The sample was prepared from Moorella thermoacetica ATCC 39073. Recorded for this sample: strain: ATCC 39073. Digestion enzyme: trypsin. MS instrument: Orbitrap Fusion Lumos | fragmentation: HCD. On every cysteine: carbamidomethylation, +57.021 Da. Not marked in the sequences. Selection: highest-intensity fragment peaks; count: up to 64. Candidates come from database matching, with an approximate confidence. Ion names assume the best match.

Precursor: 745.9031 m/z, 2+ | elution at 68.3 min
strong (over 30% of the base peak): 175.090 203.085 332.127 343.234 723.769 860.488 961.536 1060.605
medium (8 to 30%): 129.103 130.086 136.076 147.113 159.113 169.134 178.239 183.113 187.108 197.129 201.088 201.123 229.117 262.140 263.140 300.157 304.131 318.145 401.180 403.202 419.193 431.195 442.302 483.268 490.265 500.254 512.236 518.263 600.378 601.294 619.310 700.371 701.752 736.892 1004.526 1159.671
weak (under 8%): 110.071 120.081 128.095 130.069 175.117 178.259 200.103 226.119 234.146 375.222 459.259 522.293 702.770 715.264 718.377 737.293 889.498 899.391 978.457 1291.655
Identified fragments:
332.13  b3
860.49  y8
343.23  y3
961.54  y9
203.09  b2
175.09  a2
1060.61  y10
431.20  b4
147.11  y1
300.16  int(AEV)
129.10  y1-H2O
201.12  int(VT)
403.20  a4
201.09  int(AE)
136.08  Y immonium
518.26  int(PYGTV)
229.12  int(EV)
130.09  y1-NH3
419.19  int(TPYG)
1159.67  y11
442.30  y4
183.11  int(VT-H2O)
736.89  precursor-H2O^2+
600.38  y6
304.13  a3
169.13  int(VP-CO)
197.13  int(VP)
318.15  int(PYG)
522.29  y10-NH3^2+
Proposed peptides:
1. MAEVVTPYGTVPVK [almost certain]
Elemental formula: C68H111N15O20S; Precursor error: +4.4 ppm; Backbone bonds with an ion: 9 of 13; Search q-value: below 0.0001; Source protein: Pyridinium-3,5-bisthiocarboxylic acid mononucleotide nickel insertion protein (larC, Q2RFJ5); Precursor neutral mass: 1489.792 Da; Stretches of unproven order: M1-A2, P7-Y8, G9-T10, P12-V13